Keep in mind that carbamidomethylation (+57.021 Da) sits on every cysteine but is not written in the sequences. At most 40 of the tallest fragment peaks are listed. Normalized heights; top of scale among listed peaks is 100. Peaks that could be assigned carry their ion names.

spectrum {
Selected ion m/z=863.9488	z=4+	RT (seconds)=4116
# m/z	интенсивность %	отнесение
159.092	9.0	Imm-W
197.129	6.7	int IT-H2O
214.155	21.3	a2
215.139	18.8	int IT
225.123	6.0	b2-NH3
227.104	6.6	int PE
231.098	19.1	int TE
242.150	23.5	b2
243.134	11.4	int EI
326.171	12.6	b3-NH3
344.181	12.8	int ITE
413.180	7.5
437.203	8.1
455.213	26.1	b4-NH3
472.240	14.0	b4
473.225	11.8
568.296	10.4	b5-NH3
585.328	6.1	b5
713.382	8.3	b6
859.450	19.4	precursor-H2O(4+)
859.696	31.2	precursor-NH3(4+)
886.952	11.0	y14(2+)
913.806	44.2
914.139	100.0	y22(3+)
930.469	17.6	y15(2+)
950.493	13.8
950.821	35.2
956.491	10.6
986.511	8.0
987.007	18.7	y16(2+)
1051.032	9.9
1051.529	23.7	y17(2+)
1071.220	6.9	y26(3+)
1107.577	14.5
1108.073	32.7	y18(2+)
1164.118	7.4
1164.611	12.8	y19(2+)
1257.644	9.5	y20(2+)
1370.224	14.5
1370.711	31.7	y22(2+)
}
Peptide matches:
  QITEIQPEWLLEISPHYFKPENIEELQ(deam)K [0.40]
  QITEIQPEWLLEISPHYFKPEN(deam)IEELQK [0.35]
Too few site-determining ions to place the modification firmly.
Neutral mass: 3451.766 Da

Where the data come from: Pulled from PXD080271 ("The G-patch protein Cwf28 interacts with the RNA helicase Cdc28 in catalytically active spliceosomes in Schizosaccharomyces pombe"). Species: Schizosaccharomyces pombe. Recorded for this sample: strain: h- cwf28-TAP::KanMX4; genotype: Cwf28 C-terminally TAP-tagged; material: tandem affinity purification eluate from cells; treatment: bait: Cwf28-TAP; medium: YE + 5S, 32 °C; extract: tandem affinity purification, tryptic digest. Proteins were proteolysed with trypsin. Data were collected with HCD fragmentation on LTQ Orbitrap Elite.